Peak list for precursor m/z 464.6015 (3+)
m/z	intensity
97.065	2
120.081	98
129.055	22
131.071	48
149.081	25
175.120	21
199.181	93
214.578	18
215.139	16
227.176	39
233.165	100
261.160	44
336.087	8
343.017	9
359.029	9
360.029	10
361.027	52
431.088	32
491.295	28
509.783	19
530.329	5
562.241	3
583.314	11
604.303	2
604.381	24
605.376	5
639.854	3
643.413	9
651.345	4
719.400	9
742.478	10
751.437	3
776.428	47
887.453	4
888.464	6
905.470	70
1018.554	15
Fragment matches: [(175.120, "y1 +R"), (491.295, "y4 +STK"), (604.381, "y5 +I"), (719.400, "y6 +D"), (776.428, "y7 +G"), (905.470, "y8 +E"), (1018.554, "y9 +L"), (509.783, "y9^2+"), (583.314, "y10^2+ +F"), (639.854, "y11^2+ +L"), (227.176, "b2 +IL"), (887.453, "y8-18"), (199.181, "a2"), (233.165, "internal LF-28"), (261.160, "internal LF"), (120.081, "imm(F)")]
Match: ILFLEGDISTKR
Conf.: very strong
Also possible: none
Chemical formula: C63H106N16O19 | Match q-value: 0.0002 | Source protein: Coatomer subunit beta, putative (PF3D7_1429800, Q8ILG6) | Residues: 182-193 | Organism: Plasmodium falciparum | Order not shown by the fragments: S9-K11

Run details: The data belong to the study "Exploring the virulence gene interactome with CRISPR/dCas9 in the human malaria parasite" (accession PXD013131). Species of origin: Plasmodium falciparum 3D7. Experimental condition: strain: 3D7. The proteins had been digested by trypsin. These are HCD spectra acquired on Q Exactive HF-X.